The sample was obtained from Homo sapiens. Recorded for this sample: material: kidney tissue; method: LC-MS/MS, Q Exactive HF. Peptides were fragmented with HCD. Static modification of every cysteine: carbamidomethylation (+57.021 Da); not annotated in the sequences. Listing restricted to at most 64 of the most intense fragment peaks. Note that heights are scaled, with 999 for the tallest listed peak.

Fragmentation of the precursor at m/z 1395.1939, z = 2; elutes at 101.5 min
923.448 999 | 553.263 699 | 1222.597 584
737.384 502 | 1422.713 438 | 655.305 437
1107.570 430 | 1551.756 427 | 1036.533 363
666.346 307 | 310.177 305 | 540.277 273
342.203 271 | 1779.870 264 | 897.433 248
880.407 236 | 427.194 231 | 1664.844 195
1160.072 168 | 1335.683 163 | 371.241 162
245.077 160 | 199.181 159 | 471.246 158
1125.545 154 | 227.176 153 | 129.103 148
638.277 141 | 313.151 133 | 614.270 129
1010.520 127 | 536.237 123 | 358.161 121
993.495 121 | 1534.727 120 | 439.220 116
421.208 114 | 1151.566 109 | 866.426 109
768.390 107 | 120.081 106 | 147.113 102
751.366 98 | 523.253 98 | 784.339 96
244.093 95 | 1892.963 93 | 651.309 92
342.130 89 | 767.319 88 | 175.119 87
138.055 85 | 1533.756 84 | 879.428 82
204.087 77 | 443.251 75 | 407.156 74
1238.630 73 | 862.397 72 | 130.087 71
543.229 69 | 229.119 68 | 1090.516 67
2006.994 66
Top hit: ILDEPTNNLDIESIDALGEAINEYK
Estimated confidence: 0.99
Calculated mass: 2788.3654 Da
Precursor error: +2.8 ppm
Bond coverage: 21 of 24
From protein: ATP-binding cassette sub-family F member 1 (ABCF1, Q8NE71)
Location: 765-789
Organism: Homo sapiens
Neutral mass: 2788.373 Da
Residues the ladder does not order: P5-N7
Explained peaks: 147.113 [y1] | 310.177 [y2] | 439.220 [y3] | 553.263 [y4] | 666.346 [y5] | 737.384 [y6] | 866.426 [y7] | 923.448 [y8] | 1036.533 [y9] | 1107.570 [y10] | 1222.597 [y11] | 1335.683 [y12] | 1422.713 [y13] | 1551.756 [y14] | 1664.844 [y15] | 1779.870 [y16] | 1892.963 [y17] | 2006.994 [y18] | 1160.072 [y21 2+] | 227.176 [b2] | 342.203 [b3] | 471.246 [b4] | 897.433 [b8] | 1010.520 [b9] | 1125.545 [b10] | 1238.630 [b11] | 129.103 [y1-H2O] | 130.087 [y1-NH3] | 421.208 [y3-H2O] | 536.237 [y4-NH3] | 1533.756 [y14-H2O] | 1534.727 [y14-NH3] | 1151.566 [y21-NH3 2+] | 879.428 [b8-H2O] | 880.407 [b8-NH3] | 993.495 [b9-NH3] | 199.181 [a2] | 443.251 [a4] | 229.119 [LD internal] | 244.093 [NE internal] | 245.077 [DE internal] | 313.151 [PTN internal] | 342.130 [DEP internal] | 358.161 [LDE internal] | 407.156 [NEY internal] | 427.194 [PTNN internal] | 540.277 [PTNNL internal] | 655.305 [PTNNLD internal]